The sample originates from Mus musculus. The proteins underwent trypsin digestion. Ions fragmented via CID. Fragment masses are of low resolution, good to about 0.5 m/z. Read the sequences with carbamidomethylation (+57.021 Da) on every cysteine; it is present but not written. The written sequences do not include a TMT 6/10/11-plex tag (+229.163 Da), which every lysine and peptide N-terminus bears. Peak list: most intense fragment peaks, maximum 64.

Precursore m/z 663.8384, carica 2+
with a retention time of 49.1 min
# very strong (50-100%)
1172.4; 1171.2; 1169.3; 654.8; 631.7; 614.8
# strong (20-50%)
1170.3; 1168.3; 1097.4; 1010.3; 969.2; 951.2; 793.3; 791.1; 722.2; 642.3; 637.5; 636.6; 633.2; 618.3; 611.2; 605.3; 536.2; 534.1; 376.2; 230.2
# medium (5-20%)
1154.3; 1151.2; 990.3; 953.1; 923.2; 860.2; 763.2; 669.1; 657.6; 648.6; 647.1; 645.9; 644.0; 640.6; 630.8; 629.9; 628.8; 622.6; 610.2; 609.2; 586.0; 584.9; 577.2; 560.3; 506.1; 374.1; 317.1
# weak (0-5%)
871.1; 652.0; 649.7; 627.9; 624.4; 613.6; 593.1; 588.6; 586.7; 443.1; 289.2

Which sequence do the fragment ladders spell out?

The precursor is at m/z 663.8384, its charge is 2+, and its neutral mass is 1325.662 Da.

y series, read from the C-terminus, beginning at water plus a proton (19.018):
y1 376.2: +357.2 = K(+229.16)
y2 536.2: +160.0 = C(+57.02)
y3 722.2: +186.0 = W
y4 793.3: +71.1 = A
y6 1010.3: +217.0 = a gap that may be C(+57.02) + G (this step gives no order)
Subtracting the last y ion from MH+: 316.4 = S with the terminal +229.16

b series, read from the N-terminus, starting from a proton (1.007):
b1 317.1: +316.1 = S with the terminal +229.16
b2 374.1: +57.0 = G
b3 534.1: +160.0 = C(+57.02)
b5 791.1: +257.0 = a gap that may be A + W, or C(+57.02) + P, or E + Q, or R + T (this step gives no order)
b6 951.2: +160.1 = C(+57.02)
From the last b ion up to MH+ less water: 357.5 = K(+229.16)

Calculated mass 1325.663 Da; matched peptide SGCAWCK.

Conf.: 0.99
Matched peaks: y1 +K at 376.2 | y2 +C at 536.2 | y3 +W at 722.2 | y4 +A at 793.3 | y6 +GC at 1010.3 | b1 +S at 317.1 | b2 +G at 374.1 | b3 +C at 534.1 | b5 +AW at 791.1 | b6 +C at 951.2 | a1 at 289.2 | a3 at 506.1 | a4 at 577.2 | p-18^2 at 654.8